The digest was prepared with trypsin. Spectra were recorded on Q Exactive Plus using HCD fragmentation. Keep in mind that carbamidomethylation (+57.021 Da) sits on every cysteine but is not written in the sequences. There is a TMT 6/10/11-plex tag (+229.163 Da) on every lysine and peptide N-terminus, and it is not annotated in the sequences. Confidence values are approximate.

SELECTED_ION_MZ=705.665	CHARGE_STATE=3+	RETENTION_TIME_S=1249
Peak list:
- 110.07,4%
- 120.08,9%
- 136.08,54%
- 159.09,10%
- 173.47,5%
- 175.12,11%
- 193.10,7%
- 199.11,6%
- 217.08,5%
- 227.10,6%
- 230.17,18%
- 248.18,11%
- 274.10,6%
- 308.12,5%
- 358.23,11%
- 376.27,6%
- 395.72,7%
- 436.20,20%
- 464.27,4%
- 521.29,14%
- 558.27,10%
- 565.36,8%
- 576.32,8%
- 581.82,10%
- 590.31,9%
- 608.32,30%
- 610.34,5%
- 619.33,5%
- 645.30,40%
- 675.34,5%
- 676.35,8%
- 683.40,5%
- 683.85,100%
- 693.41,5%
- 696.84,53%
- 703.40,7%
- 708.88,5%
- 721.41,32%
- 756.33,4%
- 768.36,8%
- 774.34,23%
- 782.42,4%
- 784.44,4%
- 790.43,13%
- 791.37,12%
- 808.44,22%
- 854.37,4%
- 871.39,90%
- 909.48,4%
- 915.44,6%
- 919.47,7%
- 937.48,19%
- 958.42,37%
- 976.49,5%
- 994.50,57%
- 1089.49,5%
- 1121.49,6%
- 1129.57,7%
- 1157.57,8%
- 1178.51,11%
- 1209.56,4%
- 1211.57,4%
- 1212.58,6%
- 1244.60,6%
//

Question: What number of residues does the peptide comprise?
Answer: It contains 16 residues.

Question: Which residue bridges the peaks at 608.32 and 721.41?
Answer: gap=113.09; residue=leucine or isoleucine (L/I); residue mass=113.08

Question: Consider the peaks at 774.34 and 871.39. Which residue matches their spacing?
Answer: The gap is 97.05, which matches proline (P), residue mass 97.05.

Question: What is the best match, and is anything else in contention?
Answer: QYSLSEGYSPESGYYR, probability 0.99

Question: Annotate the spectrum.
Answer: 175.12 -> y1 | 558.27 -> y4 | 645.30 -> y5 | 774.34 -> y6 | 871.39 -> y7 | 436.20 -> y7 2+ | 958.42 -> y8 | 1121.49 -> y9 | 1178.51 -> y10 | 358.23 -> b1 | 521.29 -> b2 | 608.32 -> b3 | 721.41 -> b4 | 808.44 -> b5 | 937.48 -> b6 | 994.50 -> b7 | 1157.57 -> b8 | 1244.60 -> b9 | 756.33 -> y6-H2O | 854.37 -> y7-NH3 | 590.31 -> b3-H2O | 703.40 -> b4-H2O | 790.43 -> b5-H2O | 919.47 -> b6-H2O | 976.49 -> b7-H2O | 693.41 -> a4 | 909.48 -> a6 | 1129.57 -> a8 | 199.11 -> internal-PE-CO | 217.08 -> internal-SE | 227.10 -> internal-PE | 274.10 -> internal-SEG | 308.12 -> internal-GYS | 136.08 -> imm Y | 230.17 -> intact tag

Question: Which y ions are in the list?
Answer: y1, y4, y5, y6, y7, y8, y9 and y10.

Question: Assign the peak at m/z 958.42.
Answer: m/z 958.42 is y8: the last 8 residues (SPESGYYR), charge 1+.

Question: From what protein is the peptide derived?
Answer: nitric oxide dioxygenase (CTHT_0019520, G0S336, Chaetomium thermophilum), residues 209 to 224.